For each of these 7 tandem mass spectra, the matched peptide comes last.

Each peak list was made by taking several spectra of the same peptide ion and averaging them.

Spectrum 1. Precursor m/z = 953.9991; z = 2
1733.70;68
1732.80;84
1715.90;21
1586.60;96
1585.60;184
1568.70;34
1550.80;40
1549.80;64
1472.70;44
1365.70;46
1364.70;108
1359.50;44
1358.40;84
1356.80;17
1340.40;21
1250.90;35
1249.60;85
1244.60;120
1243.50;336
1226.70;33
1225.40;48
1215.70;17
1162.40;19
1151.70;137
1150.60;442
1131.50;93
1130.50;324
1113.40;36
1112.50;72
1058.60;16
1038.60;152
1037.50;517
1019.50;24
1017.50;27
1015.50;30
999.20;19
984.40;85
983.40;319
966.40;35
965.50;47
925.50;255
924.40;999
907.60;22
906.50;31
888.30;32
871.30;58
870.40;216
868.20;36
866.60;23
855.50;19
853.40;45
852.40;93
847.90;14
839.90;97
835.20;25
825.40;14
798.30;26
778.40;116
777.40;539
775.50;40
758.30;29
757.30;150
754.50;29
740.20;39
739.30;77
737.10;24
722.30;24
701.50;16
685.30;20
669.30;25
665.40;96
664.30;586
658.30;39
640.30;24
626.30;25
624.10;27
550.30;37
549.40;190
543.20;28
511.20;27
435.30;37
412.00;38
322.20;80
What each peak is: 322.20 -> y2; 435.30 -> y3; 543.20 -> b5; 549.40 -> y4; 550.30 -> y4 isotope; 640.30 -> b6-H2O; 658.30 -> b6; 664.30 -> y5; 665.40 -> y5 isotope; 739.30 -> b7-H2O; 757.30 -> b7; 758.30 -> b7 isotope; 775.50 -> y13++; 777.40 -> y6; 778.40 -> y6 isotope; 839.90 -> y14++; 852.40 -> b8-H2O; 870.40 -> b8; 871.30 -> b8 isotope; 906.50 -> y7-H2O; 907.60 -> y7-H2O isotope; 924.40 -> y7; 925.50 -> y7 isotope; 965.50 -> b9-H2O; 983.40 -> b9; 984.40 -> b9 isotope; 1019.50 -> y8-H2O; 1037.50 -> y8; 1038.60 -> y8 isotope; 1112.50 -> b10-H2O; 1130.50 -> b10; 1131.50 -> b10 isotope; 1150.60 -> y9; 1151.70 -> y9 isotope; 1226.70 -> b11-NH3; 1243.50 -> b11; 1244.60 -> b11 isotope; 1249.60 -> y10; 1364.70 -> y11; 1365.70 -> y11 isotope; 1472.70 -> b13; 1549.80 -> y13; 1550.80 -> y13 isotope; 1568.70 -> b14-NH3; 1585.60 -> b14; 1586.60 -> b14 isotope; 1715.90 -> b15-NH3; 1732.80 -> b15; 1733.70 -> b15 isotope
Candidate peptides:
- DIEGQDVLLFIDNIFR (99%)
Intensity explained: 88%
From protein: ATP synthase subunit beta, mitochondrial (atp2, P22068)
Order not shown by the fragments: D1-I2, G4-Q5

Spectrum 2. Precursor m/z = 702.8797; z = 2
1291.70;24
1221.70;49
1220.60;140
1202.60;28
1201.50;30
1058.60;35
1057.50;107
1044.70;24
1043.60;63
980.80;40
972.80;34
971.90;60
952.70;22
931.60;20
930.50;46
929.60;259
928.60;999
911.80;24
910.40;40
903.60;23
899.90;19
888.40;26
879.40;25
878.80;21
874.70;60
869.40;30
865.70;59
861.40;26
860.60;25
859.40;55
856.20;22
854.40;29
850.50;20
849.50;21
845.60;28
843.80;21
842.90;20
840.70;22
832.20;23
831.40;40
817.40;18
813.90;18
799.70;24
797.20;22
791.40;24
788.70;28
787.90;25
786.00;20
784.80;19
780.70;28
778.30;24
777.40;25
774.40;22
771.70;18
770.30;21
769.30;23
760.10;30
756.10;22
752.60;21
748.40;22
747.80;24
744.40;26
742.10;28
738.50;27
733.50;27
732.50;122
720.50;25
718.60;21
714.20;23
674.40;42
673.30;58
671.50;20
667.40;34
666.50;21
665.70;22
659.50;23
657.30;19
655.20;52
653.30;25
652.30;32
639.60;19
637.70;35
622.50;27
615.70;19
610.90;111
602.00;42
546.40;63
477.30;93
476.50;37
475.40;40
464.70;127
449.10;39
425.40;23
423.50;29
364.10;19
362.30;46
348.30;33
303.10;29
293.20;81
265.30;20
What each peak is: 348.30 -> b3; 362.30 -> y4; 464.70 -> y9++; 475.40 -> y5; 477.30 -> b4; 610.90 -> y11++; 673.30 -> b6; 732.50 -> y7; 733.50 -> y7 isotope; 859.40 -> b7; 860.60 -> b7 isotope; 928.60 -> y9; 929.60 -> y9 isotope; 1043.60 -> b9; 1044.70 -> b9 isotope; 1057.50 -> y10; 1058.60 -> y10 isotope; 1220.60 -> y11; 1221.70 -> y11 isotope; 1291.70 -> y12
Candidate peptides:
- IAYEPVWAIGTGK (99%)
Intensity explained: 52%
From protein: Triosephosphate isomerase (tpi1, P07669)
Order not shown by the fragments: P5-V6, G10-K13

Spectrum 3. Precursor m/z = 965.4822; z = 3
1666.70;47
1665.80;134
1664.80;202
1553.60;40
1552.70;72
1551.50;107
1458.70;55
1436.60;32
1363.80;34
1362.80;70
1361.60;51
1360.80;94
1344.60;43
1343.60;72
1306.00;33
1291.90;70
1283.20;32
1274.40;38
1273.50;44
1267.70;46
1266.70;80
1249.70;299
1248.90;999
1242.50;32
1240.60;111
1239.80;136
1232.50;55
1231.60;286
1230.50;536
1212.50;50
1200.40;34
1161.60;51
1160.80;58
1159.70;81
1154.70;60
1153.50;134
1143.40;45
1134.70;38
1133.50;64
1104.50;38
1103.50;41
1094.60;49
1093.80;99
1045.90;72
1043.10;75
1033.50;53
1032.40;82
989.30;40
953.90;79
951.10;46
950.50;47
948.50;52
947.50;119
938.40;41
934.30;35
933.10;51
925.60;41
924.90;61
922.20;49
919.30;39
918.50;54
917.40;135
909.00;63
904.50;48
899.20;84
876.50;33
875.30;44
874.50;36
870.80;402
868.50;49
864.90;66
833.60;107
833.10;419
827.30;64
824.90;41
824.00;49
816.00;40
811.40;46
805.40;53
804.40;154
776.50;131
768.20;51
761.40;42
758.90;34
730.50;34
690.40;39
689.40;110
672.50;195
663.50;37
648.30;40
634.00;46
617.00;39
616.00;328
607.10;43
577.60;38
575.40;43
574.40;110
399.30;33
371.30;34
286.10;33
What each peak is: 286.10 -> b3; 399.30 -> b4; 574.40 -> y4; 575.40 -> y4 isotope; 616.00 -> y10++; 672.50 -> y11++; 689.40 -> y5; 690.40 -> y5 isotope; 776.50 -> b14++; 804.40 -> y6; 805.40 -> y6 isotope; 811.40 -> y13++; 833.10 -> b15++; 868.50 -> y14++; 870.80 -> y22+++; 917.40 -> y7; 918.50 -> y7 isotope; 924.90 -> y15++; 947.50 -> b9; 948.50 -> b9 isotope; 1032.40 -> y8; 1033.50 -> y8 isotope; 1043.10 -> y17++; 1093.80 -> y18++; 1103.50 -> b20++; 1133.50 -> y9; 1134.70 -> y9 isotope; 1159.70 -> b11; 1160.80 -> b11 isotope; 1212.50 -> y10-H2O; 1230.50 -> y10; 1231.60 -> y10 isotope; 1239.80 -> y21-H2O++; 1248.90 -> y21++; 1343.60 -> y11; 1344.60 -> y11 isotope; 1360.80 -> b24++; 1362.80 -> y23++; 1458.70 -> y12; 1664.80 -> b15; 1665.80 -> b15 isotope
Candidate peptides:
- GLDIPNVTHVINYDLPTDIDDYVHR (99%)
Intensity explained: 64%
From protein: ATP-dependent RNA helicase ded1 (ded1, O13370)
Order not shown by the fragments: G1-L2, P5-V7, Y22-H24

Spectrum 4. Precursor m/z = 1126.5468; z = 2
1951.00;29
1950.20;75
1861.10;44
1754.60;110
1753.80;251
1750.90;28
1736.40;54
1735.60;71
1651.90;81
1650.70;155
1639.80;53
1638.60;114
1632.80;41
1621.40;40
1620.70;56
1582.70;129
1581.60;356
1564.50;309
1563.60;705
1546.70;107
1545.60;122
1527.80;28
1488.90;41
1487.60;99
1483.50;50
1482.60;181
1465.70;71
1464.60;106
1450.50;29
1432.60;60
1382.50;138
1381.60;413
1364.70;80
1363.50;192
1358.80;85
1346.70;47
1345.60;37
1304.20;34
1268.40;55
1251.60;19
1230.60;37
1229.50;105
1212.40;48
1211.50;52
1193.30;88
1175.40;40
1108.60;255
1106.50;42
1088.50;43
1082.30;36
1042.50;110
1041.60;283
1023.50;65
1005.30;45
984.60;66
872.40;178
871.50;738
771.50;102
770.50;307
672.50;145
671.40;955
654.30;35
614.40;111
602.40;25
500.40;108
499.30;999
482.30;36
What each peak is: 482.30 -> y4-NH3; 499.30 -> y4; 500.40 -> y4 isotope; 602.40 -> b5; 614.40 -> y5; 654.30 -> y6-NH3; 671.40 -> y6; 672.50 -> y6 isotope; 770.50 -> y7; 771.50 -> y7 isotope; 871.50 -> y8; 872.40 -> y8 isotope; 984.60 -> y9; 1005.30 -> b8-H2O; 1041.60 -> y10; 1042.50 -> y10 isotope; 1106.50 -> b9-H2O; 1211.50 -> b10; 1212.40 -> b10 isotope; 1229.50 -> y12; 1230.60 -> y12 isotope; 1251.60 -> b11-NH3; 1268.40 -> b11; 1358.80 -> y13; 1363.50 -> b12-H2O; 1381.60 -> b12; 1382.50 -> b12 isotope; 1464.60 -> b13-H2O; 1482.60 -> b13; 1483.50 -> b13 isotope; 1487.60 -> y14; 1563.60 -> b14-H2O; 1564.50 -> b14-H2O isotope; 1581.60 -> b14; 1582.70 -> b14 isotope; 1620.70 -> b15-H2O; 1632.80 -> y15-H2O; 1638.60 -> b15; 1650.70 -> y15; 1735.60 -> b16-H2O; 1736.40 -> b16-H2O isotope; 1753.80 -> b16
Candidate peptides:
- C(cam)TIQVYEETSGLTVGDPVQR (99%)
Intensity explained: 83%
From protein: V-type proton ATPase catalytic subunit A (vma1, P31406)
Order not shown by the fragments: C1-V5, T9-S10, P17-R20

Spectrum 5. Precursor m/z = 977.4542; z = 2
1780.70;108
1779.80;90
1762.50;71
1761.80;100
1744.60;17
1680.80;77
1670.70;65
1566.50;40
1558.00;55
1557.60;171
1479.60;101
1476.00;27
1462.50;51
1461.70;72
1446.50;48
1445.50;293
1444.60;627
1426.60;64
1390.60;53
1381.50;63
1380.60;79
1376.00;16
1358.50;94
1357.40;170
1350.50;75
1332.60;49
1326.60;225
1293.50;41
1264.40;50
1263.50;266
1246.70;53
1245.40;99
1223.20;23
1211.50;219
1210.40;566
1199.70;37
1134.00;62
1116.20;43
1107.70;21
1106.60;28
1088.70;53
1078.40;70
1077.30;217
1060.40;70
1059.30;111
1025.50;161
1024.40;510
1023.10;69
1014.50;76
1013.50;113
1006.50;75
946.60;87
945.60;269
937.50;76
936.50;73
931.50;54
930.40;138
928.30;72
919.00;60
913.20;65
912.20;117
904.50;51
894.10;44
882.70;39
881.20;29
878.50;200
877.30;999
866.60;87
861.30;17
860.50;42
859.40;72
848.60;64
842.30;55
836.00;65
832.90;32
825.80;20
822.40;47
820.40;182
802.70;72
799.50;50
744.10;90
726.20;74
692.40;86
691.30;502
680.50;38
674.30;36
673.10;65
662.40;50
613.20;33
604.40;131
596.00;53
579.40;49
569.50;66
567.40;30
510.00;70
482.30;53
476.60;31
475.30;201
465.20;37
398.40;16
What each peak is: 475.30 -> y4; 482.30 -> a5; 579.40 -> b6-H2O; 604.40 -> y5; 691.30 -> y6; 692.40 -> y6 isotope; 726.20 -> b7-H2O; 820.40 -> y7; 836.00 -> y14++; 859.40 -> y8-H2O; 860.50 -> y8-H2O isotope; 877.30 -> y8; 930.40 -> b8; 931.50 -> b8 isotope; 1006.50 -> y9-H2O; 1024.40 -> y9; 1025.50 -> y9 isotope; 1210.40 -> y10; 1211.50 -> y10 isotope; 1263.50 -> b11; 1264.40 -> b11 isotope; 1332.60 -> b12-H2O; 1350.50 -> b12; 1357.40 -> y11; 1358.50 -> y11 isotope; 1426.60 -> y12-H2O; 1444.60 -> y12; 1445.50 -> y12 isotope; 1461.70 -> b13-H2O; 1462.50 -> b13-H2O isotope; 1479.60 -> b13; 1557.60 -> y13; 1566.50 -> b14; 1670.70 -> y14; 1680.80 -> b15; 1761.80 -> b16-H2O; 1779.80 -> b16; 1780.70 -> b16 isotope
Candidate peptides:
- GPELLSM(ox)WFGESESNVR (99%)
Intensity explained: 62%
From protein: Cell division cycle protein 48 (cdc48, Q9P3A7)
Order not shown by the fragments: G1-E3

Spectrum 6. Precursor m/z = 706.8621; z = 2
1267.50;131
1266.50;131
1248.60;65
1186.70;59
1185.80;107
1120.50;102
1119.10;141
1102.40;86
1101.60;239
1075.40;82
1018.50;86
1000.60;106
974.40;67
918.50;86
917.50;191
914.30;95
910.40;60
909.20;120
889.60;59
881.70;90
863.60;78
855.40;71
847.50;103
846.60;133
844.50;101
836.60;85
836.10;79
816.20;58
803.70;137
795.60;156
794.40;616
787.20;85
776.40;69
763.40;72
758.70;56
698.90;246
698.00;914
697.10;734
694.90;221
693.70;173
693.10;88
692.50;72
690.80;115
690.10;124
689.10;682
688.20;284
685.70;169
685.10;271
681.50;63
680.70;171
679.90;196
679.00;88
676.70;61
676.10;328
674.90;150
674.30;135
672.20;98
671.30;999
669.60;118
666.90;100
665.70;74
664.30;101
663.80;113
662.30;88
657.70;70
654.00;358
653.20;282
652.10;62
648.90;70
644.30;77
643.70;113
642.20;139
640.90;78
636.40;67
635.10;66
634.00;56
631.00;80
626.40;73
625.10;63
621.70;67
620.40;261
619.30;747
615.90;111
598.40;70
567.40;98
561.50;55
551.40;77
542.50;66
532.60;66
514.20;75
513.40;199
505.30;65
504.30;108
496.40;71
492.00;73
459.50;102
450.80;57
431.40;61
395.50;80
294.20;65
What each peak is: 294.20 -> y2; 496.40 -> y4; 504.30 -> b4; 567.40 -> y5; 619.30 -> b5; 620.40 -> b5 isotope; 664.30 -> y6-NH3; 671.30 -> y11++; 698.00 -> prec-H2O++; 776.40 -> y7-H2O; 794.40 -> y7; 795.60 -> y7 isotope; 846.60 -> b7; 917.50 -> b8; 918.50 -> b8 isotope; 1000.60 -> b9-H2O; 1018.50 -> b9; 1101.60 -> b10-H2O; 1102.40 -> b10-H2O isotope; 1248.60 -> b11-H2O; 1266.50 -> b11
Candidate peptides:
- ARFEDINATTFK (99%)
Intensity explained: 35%
From protein: Ribosome-associated molecular chaperone sks2 (sks2, Q10284)
Order not shown by the fragments: R2-E4, I6-N7

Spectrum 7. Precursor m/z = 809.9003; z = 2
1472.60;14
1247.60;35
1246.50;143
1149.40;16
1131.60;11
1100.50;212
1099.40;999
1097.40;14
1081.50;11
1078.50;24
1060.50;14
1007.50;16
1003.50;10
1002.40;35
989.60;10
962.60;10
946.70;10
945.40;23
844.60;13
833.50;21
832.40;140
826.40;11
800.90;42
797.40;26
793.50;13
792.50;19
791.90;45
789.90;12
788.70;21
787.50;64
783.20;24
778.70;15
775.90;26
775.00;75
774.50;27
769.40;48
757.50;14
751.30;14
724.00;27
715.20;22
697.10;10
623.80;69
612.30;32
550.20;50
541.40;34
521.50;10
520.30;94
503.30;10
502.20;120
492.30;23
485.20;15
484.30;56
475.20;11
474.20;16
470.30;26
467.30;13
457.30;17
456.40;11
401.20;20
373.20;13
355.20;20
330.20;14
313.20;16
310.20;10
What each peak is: 470.30 -> y3; 492.30 -> a5; 502.20 -> b5-H2O; 503.30 -> b5-H2O isotope; 520.30 -> b5; 541.40 -> y4; 550.20 -> y10++; 612.30 -> y5; 623.80 -> y11++; 724.00 -> y13++; 769.40 -> b8-H2O; 774.50 -> y14++; 787.50 -> b8; 800.90 -> prec-H2O++; 832.40 -> y7; 833.50 -> y7 isotope; 945.40 -> y8; 1002.40 -> y9; 1003.50 -> y9 isotope; 1078.50 -> b11; 1099.40 -> y10; 1100.50 -> y10 isotope; 1246.50 -> y11; 1247.60 -> y11 isotope
Candidate peptides:
- ATSLFPGLGYAAC(cam)YK (99%)
Intensity explained: 76%
From protein: Uncharacterized mitochondrial carrier C1682.09c (SPCC1682.09c, O74439)
Order not shown by the fragments: S3-L4, G9-Y10, C13-K15

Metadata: Organism of origin: Schizosaccharomyces pombe. Fragmentation | CID. Expect fragment mass errors of up to 0.5 m/z.